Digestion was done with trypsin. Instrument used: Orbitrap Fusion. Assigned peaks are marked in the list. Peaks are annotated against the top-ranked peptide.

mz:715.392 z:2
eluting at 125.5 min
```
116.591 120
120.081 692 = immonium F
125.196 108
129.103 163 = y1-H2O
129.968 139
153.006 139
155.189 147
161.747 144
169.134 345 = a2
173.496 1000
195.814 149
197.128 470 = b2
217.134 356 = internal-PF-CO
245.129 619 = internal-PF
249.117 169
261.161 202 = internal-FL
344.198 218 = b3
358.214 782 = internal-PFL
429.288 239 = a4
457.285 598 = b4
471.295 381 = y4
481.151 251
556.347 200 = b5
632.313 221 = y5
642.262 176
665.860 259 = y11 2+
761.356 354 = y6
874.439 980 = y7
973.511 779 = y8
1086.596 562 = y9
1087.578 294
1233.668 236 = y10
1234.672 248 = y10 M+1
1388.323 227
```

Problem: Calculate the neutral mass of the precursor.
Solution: 1428.769 Da, calculated as (m/z − 1.00728) × 2.

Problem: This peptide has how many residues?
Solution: A total of 12 residues.

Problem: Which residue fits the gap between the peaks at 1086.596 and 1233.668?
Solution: The gap is 147.072, which matches phenylalanine (F), residue mass 147.068.

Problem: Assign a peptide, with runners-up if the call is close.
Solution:
* VPFLVLEC[+58.0055]PNLK, probability 99%